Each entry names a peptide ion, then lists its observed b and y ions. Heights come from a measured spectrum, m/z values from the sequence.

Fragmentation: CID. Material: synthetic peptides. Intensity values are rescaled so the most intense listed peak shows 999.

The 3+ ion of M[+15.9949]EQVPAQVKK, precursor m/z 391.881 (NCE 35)
147.113,59 = y1
251.671,29 = y4++
275.208,29 = y2
277.085,118 = b2
287.190,29 = y5++
335.716,676 = y6++
374.276,705 = y3
385.250,999 = y7++
405.144,118 = b3
449.279,294 = y8++
502.335,206 = y4
504.212,323 = b4
514.266,176 = b9++
573.372,88 = y5
670.425,147 = y6

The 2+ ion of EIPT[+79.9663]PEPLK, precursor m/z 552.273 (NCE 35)
243.134,30 = b2
357.250,30 = y3
382.683,10 = y6++
431.210,999 = y7++
583.345,10 = y5
861.412,150 = y7

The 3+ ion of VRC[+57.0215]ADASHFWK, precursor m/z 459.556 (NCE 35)
147.113,40 = y1
256.177,30 = b2
301.639,60 = b5++
309.163,430 = y4++
333.192,130 = y2
337.158,60 = b6++
352.679,220 = y5++
380.674,60 = b7++
388.198,879 = y6++
416.207,80 = b3
445.711,40 = y7++
449.203,320 = b8++
480.261,300 = y3
481.230,120 = y8++
487.245,40 = b4
522.738,509 = b9++
561.245,30 = y9++
602.271,999 = b5
615.777,380 = b10++
617.319,270 = y4
639.296,20 = y10++
673.309,190 = b6
704.352,140 = y5
760.341,180 = b7
775.389,60 = y6
890.416,20 = y7
897.400,30 = b8

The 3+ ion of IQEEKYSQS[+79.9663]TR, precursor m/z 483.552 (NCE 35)
175.119,20 = y1
242.150,410 = b2
276.167,130 = y2
329.631,10 = y5++
371.193,60 = b3
396.200,10 = b6++
411.163,40 = y6++
439.716,210 = b7++
443.165,50 = y3
475.211,70 = y7++
500.235,20 = b4
539.732,120 = y8++
571.224,20 = y4
587.245,20 = b9++
604.253,999 = y9++
628.330,10 = b5
658.256,50 = y5
668.282,200 = y10++
821.319,40 = y6

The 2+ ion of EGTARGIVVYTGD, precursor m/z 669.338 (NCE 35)
292.114,180 = y3
392.719,20 = b8++
442.253,90 = b9++
455.177,569 = y4
490.264,10 = y9++
515.257,60 = b5
523.785,70 = b10++
525.783,10 = y10++
554.246,320 = y5
572.279,20 = b6
574.309,440 = b11++
576.306,50 = y11++
602.820,210 = b12++
604.817,10 = y12++
653.314,150 = y6
685.363,190 = b7
766.398,110 = y7
784.431,420 = b8
823.420,20 = y8
883.500,999 = b9
979.521,20 = y9
1046.563,430 = b10
1147.611,30 = b11